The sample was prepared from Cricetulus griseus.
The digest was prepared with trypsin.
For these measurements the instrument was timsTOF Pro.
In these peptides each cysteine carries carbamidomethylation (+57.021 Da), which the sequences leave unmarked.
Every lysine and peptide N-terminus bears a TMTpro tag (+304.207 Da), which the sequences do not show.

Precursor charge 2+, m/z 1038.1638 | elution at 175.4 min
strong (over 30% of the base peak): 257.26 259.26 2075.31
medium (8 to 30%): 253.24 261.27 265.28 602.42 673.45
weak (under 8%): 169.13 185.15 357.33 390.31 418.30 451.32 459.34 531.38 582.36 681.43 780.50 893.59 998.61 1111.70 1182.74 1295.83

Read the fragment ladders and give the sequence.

The precursor appears at m/z 1038.1638 with charge 2+; its neutral mass is 2074.313 Da.

Stepping through the y ions from the C-terminus, beginning from water plus a proton (19.018):
y1 451.32: +432.30 = K(+304.21)
y2 582.36: +131.04 = M
y3 681.43: +99.07 = V
y4 780.50: +99.07 = V
y5 893.59: +113.09 = L/I
Final y -> MH+: 1181.73 = an unread stretch

b series, read from the N-terminus, beginning at a proton (1.007):
b1 418.30: +417.29 = L/I with the terminal +304.21
b2 531.38: +113.08 = L/I
b3 602.42: +71.04 = A
b4 673.45: +71.03 = A
b? 998.61: +325.16 = an unread stretch
b? 1111.70: +113.09 = L/I
b? 1182.74: +71.04 = A
b? 1295.83: +113.09 = L/I

What the steps support is LLAA{325.16}LALVVMK; they leave the rest open. Mass does not tell L from I, so L stands for either.

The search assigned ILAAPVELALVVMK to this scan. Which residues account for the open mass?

PVE accounts for the 325.16 gap (calc. 325.164).
The whole peptide comes to 2074.309 Da, against 2074.313 measured.

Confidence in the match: secure, 99%
Peak labels: 451.32: y1, 582.36: y2, 681.43: y3, 780.50: y4, 893.59: y5, 418.30: b1, 531.38: b2, 602.42: b3, 673.45: b4, 998.61: b7, 1111.70: b8, 1182.74: b9, 1295.83: b10, 390.31: a1, 2075.31: precursor